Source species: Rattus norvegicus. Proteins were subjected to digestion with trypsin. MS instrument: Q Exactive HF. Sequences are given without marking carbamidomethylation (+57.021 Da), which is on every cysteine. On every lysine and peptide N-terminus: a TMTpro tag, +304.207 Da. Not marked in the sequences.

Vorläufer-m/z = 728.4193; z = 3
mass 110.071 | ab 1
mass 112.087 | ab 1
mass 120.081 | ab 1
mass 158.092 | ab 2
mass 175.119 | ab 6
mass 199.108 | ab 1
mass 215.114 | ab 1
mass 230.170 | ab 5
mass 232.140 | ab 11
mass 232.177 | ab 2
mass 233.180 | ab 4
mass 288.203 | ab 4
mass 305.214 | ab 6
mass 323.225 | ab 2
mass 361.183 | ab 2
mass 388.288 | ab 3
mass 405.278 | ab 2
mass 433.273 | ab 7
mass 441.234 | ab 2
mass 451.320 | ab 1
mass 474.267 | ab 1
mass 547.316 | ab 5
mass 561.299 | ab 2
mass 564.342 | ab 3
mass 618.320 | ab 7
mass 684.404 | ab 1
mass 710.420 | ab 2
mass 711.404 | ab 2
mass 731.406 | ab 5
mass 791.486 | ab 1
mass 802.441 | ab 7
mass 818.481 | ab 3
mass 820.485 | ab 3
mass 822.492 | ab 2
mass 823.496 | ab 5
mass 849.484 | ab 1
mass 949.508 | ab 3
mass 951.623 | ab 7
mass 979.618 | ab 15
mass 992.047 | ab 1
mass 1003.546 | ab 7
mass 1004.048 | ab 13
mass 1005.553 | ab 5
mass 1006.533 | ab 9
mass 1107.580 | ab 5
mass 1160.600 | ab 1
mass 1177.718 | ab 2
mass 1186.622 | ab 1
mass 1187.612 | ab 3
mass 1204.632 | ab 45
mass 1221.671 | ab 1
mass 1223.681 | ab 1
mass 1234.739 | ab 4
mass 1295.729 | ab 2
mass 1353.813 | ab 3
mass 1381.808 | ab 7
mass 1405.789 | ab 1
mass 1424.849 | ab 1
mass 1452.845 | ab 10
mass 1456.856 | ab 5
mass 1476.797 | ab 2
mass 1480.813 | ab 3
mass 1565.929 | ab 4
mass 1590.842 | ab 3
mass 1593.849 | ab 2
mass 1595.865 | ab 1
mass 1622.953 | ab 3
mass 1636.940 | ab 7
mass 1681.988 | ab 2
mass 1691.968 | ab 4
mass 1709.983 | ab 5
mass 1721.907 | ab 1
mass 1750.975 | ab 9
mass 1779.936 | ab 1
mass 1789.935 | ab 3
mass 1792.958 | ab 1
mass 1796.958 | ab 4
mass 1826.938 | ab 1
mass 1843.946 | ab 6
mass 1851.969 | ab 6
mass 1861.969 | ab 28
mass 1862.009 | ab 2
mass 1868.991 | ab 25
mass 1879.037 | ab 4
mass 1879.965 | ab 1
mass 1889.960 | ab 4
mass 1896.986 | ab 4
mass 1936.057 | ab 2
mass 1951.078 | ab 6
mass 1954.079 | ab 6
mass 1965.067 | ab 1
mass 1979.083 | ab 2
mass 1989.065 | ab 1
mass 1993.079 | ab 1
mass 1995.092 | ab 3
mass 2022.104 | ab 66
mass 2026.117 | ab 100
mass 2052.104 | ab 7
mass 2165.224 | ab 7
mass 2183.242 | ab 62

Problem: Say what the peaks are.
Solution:
175.119	y1 +R
232.140	y2 +G
361.183	y3 +E
474.267	y4 +I
561.299	y5 +S
618.320	y6 +G
731.406	y7 +L
802.441	y8 +A
949.508	y9 +F
1006.533	y10 +G
1107.580	y11 +T
1204.632	y12 +P
1636.940	y13 +K
1750.975	y14 +N
433.273	b1 +Q
547.316	b2 +N
979.618	b3 +K
1177.718	b5 +PT
1234.739	b6 +G
1381.808	b7 +F
1452.845	b8 +A
1565.929	b9 +L
1622.953	b10 +G
1709.983	b11 +S
158.092	y1-NH3
215.114	y2-NH3
1186.622	y12-H2O
1187.612	y12-NH3
1691.968	b11-H2O
405.278	a1
951.623	a3
1353.813	a7
1424.849	a8
1681.988	a11
2183.242	precursor
112.087	imm R-NH3
120.081	imm F
305.214	cleaved tag

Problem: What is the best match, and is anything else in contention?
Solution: QNKPTGFALGSIEGR (confident, 99%)